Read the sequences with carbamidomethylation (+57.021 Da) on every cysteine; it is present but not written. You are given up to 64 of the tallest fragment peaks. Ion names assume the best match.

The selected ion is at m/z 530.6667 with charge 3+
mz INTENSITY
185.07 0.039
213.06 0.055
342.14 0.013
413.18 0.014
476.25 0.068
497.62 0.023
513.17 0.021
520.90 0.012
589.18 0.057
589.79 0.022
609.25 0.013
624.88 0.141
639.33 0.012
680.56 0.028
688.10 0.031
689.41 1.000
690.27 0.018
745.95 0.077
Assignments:
* 609.25 = y5+
* 476.25 = y8++
* 589.18 = y10++
* 624.88 = y11++
* 689.41 = y12++
* 745.95 = y13++
* 497.62 = y13+++
* 213.06 = b2+
* 342.14 = b3+
* 413.18 = b4+
* 639.33 = b6+
* 680.56 = y12-H2O++
* 185.07 = a2+
Possible peptides:
#1 VLEALLPLK[Label:2H(4)]GLEER[Label:13C(6)]	probable, 90%
Molecular formula: C66[13C]6H122[2H]4N18O21 | Precursor mass error: -0.9 ppm | Intensity explained: 94% | Bonds covered: 6 of 13 | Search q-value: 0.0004 | Taxon: Homo sapiens | Precursor neutral mass: 1588.978 Da | Order taken from the database: P7-K9, G10-R14

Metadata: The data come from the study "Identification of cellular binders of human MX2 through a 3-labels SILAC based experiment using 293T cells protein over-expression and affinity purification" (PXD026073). In terms of species, the sample is from Homo sapiens. The sample: strain: 293T; material: cell lysate; extract: streptavidin affinity purification. The digesting enzyme was trypsin. Instrument = LTQ Orbitrap Velos. The fragment scans are low resolution (about ±0.5 m/z).